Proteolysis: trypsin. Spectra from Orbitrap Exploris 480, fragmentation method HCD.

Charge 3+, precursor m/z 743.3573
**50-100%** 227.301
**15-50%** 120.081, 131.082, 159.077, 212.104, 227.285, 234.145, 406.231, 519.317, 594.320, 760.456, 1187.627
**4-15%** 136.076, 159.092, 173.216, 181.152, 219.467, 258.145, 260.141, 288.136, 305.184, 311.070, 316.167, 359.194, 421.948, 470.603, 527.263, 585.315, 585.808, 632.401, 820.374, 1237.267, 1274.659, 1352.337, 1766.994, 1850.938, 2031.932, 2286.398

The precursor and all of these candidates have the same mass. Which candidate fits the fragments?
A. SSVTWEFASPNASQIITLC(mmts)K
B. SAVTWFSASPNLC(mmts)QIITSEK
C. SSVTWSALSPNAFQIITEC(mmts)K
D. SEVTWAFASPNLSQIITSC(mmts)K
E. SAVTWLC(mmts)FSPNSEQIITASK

Choice E, SAVTWLC(mmts)FSPNSEQIITASK. b and y ions that find a matching peak: 0 for A, 3 for B, 0 for C, 0 for D and 12 for E.

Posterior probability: 90%
Peak identities: 120.081 imm F | 131.082 a2 | 159.077 b2 | 159.092 imm W | 212.104 int(PN) | 234.145 y2 | 258.145 b3 | 260.141 int(TW-CO) | 288.136 int(TW) | 305.184 y3 | 359.194 b4 | 406.231 y4 | 519.317 y5 | 527.263 b5-H2O | 585.315 y11-H2O++ | 585.808 y11-NH3++ | 594.320 y11++ | 632.401 y6 | 760.456 y7 | 1187.627 y11 | 1274.659 y12